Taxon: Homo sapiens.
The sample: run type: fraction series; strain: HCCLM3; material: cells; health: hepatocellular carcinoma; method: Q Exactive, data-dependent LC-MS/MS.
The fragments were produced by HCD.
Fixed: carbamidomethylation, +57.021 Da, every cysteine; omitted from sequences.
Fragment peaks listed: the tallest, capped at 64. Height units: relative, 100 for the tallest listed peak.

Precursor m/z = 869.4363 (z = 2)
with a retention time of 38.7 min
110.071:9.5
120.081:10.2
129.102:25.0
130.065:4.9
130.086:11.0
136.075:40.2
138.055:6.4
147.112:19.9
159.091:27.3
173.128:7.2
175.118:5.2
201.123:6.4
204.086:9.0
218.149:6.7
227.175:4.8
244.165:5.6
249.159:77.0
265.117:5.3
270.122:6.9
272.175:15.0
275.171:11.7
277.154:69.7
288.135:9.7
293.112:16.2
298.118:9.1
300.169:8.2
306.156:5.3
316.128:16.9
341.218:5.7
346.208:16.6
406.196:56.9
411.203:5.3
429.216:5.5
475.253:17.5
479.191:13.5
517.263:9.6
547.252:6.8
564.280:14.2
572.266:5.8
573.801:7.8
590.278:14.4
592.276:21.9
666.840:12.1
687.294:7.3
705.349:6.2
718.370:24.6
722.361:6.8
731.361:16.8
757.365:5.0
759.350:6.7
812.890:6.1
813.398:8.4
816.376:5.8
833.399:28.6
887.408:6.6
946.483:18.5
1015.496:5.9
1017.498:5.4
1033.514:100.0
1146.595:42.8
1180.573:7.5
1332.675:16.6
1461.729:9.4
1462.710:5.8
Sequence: LYEWISIDKDEAGAK
Confidence in the match: 99%
Modifications: none; Elemental formula: C79H120N18O26; Calculated monoisotopic mass: 1736.8621 Da; Mass error: -2.3 ppm; Explained intensity: 85%; Bonds covered: 14 of 14; Source protein: Phosphatidylinositol 3,4,5-trisphosphate 5-phosphatase 2 (INPPL1, O15357); Location: 885-899; Species: Homo sapiens; Order not shown by the fragments: none
Peak identities:
147.11	y1
218.15	y2
275.17	y3
346.21	y4
475.25	y5
590.28	y6
718.37	y7
833.40	y8
946.48	y9
1033.51	y10
517.26	y10++
1146.60	y11
573.80	y11++
1332.68	y12
666.84	y12++
1461.73	y13
731.36	y13++
812.89	y14++
277.15	b2
406.20	b3
592.28	b4
129.10	y1-H2O
130.09	y1-NH3
201.12	y2-NH3
572.27	y6-H2O
816.38	y8-NH3
1015.50	y10-H2O
722.36	y13-H2O++
249.16	a2
564.28	a4
265.12	YE-CO internal
272.18	WI-CO internal
288.14	EW-CO internal
293.11	YE internal
298.12	EW-H2O internal
300.17	WI internal
316.13	EW internal
479.19	YEW internal
136.08	imm(Y)
159.09	imm(W)
813.40	y14++ iso1